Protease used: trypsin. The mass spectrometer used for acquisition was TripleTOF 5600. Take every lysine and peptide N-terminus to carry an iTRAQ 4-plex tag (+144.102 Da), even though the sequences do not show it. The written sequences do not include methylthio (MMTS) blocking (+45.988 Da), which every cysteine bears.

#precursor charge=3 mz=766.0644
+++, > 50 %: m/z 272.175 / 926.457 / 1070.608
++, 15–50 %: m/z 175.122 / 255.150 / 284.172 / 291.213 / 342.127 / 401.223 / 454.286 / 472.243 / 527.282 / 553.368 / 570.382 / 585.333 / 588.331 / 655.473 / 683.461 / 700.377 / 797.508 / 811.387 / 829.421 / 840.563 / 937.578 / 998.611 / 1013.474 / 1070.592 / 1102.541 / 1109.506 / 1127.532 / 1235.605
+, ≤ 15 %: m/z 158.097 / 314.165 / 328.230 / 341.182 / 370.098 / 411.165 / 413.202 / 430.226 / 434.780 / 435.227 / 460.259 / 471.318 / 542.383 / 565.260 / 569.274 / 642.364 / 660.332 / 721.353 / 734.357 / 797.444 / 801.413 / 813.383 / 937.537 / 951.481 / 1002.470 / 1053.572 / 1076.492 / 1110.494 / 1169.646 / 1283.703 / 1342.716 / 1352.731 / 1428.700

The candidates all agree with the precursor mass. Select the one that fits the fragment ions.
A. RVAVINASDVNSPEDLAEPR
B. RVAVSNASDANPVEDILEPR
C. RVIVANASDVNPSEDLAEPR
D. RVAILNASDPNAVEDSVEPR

Chosen: A (RVAVINASDVNSPEDLAEPR). The b and y ions that match come to 16 for A, 4 for B, 13 for C and 3 for D.

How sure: confident
Peaks accounted for: y1 +R = 175.122; y2 +P = 272.175; y4 +AE = 472.243; y5 +L = 585.333; y7 +ED = 829.421; y8 +P = 926.457; y9 +S = 1013.474; y10 +N = 1127.532; b3 +RVA = 471.318; b4 +V = 570.382; b5 +I = 683.461; b6 +N = 797.508; b7++ +A = 434.780; b9 +SD = 1070.608; b11 +VN = 1283.703; b11++ = 642.364; y7-H2O = 811.387; y10-H2O = 1109.506; y10-NH3 = 1110.494; b3-NH3 = 454.286; b4-NH3 = 553.368; b8-H2O = 937.578; b9-NH3 = 1053.572; b12-H2O = 1352.731; a5 = 655.473; internal PED = 342.127